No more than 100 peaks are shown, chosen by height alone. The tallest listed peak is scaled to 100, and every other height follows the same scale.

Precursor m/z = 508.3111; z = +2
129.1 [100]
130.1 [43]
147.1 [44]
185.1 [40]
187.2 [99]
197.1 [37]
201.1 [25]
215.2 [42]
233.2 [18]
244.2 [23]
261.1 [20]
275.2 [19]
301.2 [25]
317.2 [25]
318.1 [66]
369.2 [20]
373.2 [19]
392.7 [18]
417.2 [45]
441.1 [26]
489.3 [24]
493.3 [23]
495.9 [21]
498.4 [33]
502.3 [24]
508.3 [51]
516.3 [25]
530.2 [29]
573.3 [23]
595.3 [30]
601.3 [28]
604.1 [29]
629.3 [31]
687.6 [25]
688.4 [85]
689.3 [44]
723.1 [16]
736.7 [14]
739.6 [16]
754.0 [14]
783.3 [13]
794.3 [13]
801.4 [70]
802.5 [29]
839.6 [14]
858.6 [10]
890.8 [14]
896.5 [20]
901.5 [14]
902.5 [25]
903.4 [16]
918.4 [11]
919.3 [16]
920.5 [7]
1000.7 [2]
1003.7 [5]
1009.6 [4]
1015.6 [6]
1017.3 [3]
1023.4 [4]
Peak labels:
| m/z | ion |
|---|---|
| 147.1 | y1 +K |
| 318.1 | y3 +NG |
| 417.2 | y4 +V |
| 530.2 | y5 +L |
| 601.3 | y6 +A |
| 688.4 | y7 +S |
| 801.4 | y8 +L |
| 902.5 | y9 +T |
| 215.2 | b2 +LT |
| 129.1 | y1-H2O |
| 197.1 | b2-H2O |
| 187.2 | a2 |
| 689.3 | y7 M+1 |
| 802.5 | y8 M+1 |
| 903.4 | y9 M+1 |
Possible peptides:
* LTLSALVNGK (confidence 98%)
Modified residues: none
Calculated mass: 1014.6073 Da
Bonds covered: 8 of 9
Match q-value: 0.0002
Measured neutral mass: 1014.608 Da

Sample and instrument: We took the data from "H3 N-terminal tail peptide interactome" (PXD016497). Sample from Xenopus laevis. Proteolysis: trypsin. Instrument: Orbitrap Fusion (fragmentation by HCD). Fragment masses are of low resolution, good to about 0.5 m/z.